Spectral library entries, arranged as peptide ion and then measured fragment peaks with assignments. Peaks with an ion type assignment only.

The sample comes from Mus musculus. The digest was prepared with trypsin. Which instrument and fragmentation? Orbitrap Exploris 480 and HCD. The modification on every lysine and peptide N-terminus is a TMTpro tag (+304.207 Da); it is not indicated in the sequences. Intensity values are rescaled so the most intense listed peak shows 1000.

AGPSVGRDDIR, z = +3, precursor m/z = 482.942
> 155.083 23 = internal GP
> 158.094 58 = y1-NH3
> 175.120 364 = y1
> 271.179 60 = y2-NH3
> 288.205 1000 = y2
> 305.217 35 = intact tag
> 348.260 15 = a1
> 376.255 39 = b1
> 403.234 44 = y3
> 433.276 129 = b2
> 518.260 16 = y4
> 522.796 20 = b8(2+)
> 536.284 15 = y10(2+)
> 580.310 248 = b9(2+)
> 599.353 18 = b4-H2O
> 617.363 90 = b4
> 714.358 107 = y6-NH3
> 813.426 29 = y7-NH3
> 900.460 40 = y8-NH3
> 997.520 20 = y9-NH3
> 1054.536 63 = y10-NH3
Assignment confidence: high

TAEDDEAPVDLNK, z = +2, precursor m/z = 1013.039
> 305.215 563 = intact tag
> 312.157 182 = internal PVD
> 406.263 440 = b1
> 451.321 763 = y1
> 477.302 114 = b2
> 565.365 389 = y2
> 606.346 268 = b3
> 678.451 826 = y3
> 721.371 252 = b4
> 793.479 366 = y4
> 836.399 689 = b5
> 937.448 142 = a6
> 965.443 683 = b6
> 989.600 818 = y6
> 1004.035 117 = parent-H2O(2+)
> 1008.479 103 = a7
> 1036.479 1000 = b7
> 1060.637 310 = y7
> 1189.681 161 = y8
> 1232.604 145 = b9
> 1347.633 384 = b10
Assignment confidence: high

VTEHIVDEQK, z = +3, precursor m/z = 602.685
> 251.152 35 = internal HI
> 305.216 112 = intact tag
> 368.159 31 = internal TEH
> 377.218 50 = b4-H2O(2+)
> 386.223 754 = b4(2+)
> 404.286 54 = b1
> 442.765 94 = b5(2+)
> 451.323 551 = y1
> 487.324 46 = b2-H2O
> 492.299 31 = b6(2+)
> 505.334 107 = b2
> 549.815 73 = b7(2+)
> 561.373 32 = y2-H2O
> 562.357 57 = y2-NH3
> 579.383 122 = y2
> 606.381 52 = a3
> 616.367 42 = b3-H2O
> 634.378 1000 = b3
> 690.416 36 = y3-H2O
> 708.428 143 = y3
> 743.444 43 = a4
> 771.437 260 = b4
> 823.454 218 = y4
> 922.523 197 = y5
> 1035.609 27 = y6
Assignment confidence: high